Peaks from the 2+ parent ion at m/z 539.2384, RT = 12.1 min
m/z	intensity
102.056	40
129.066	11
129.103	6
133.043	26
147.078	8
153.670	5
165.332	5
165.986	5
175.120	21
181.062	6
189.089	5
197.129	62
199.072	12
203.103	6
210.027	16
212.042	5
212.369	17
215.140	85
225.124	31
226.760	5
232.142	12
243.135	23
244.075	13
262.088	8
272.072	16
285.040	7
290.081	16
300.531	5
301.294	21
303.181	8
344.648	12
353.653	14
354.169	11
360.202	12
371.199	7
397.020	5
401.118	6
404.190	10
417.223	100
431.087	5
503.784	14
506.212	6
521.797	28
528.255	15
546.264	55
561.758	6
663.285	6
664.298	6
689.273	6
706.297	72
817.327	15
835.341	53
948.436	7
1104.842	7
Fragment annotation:
y4: 417.223
a2: 215.140
y6: 706.297
y5: 546.264
y7: 835.341
a1: 102.056
b2-H2O: 225.124
imm C(cam): 133.043
b2: 243.135
y1: 175.120
int EC[Carbamidomethyl]-H2O: 272.072
int EC[Carbamidomethyl]: 290.081
y7-H2O: 817.327
y5-H2O: 528.255
y6++: 353.653
y6-H2O++: 344.648
y3: 360.202
b3-H2O: 354.169
int EC[Carbamidomethyl]-CO: 262.088
y2: 303.181
y6-NH3: 689.273
Best hit: ELEC[Carbamidomethyl]EGGQR 0.99
Mods: carbamidomethylation on C4 | Formula: C41H68N14O18S | Calculated monoisotopic mass: 1076.4557 Da | Matched intensity: 65% | Bond coverage: 7 of 8 | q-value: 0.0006 | Protein: Collagen alpha-2(XI) chain (COL11A2, P13942) | Location: 225-233 | Organism: Homo sapiens | Measured neutral mass: 1076.462 Da

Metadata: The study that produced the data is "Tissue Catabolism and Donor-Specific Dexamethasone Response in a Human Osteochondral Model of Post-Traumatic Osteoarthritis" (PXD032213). Organism: Homo sapiens. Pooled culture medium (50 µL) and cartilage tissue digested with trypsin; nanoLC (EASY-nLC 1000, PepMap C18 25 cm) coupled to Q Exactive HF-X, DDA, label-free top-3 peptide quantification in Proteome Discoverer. Conditions of this sample: material: explant culture medium; clinical group: normal (Collins grade 0-1); treatment: mechanical injury + TNF-alpha/IL-6/sIL-6R; dose: 60% strain impact; 25 ng/mL TNF-alpha + 50 ng/mL IL-6 + 250 ng/mL sIL-6R; time: pooled medium days 3-21; medium: low-glucose phenol red-free DMEM. Proteolysis: trypsin. MS2 spectra: HCD, acquired on Q Exactive HF-X.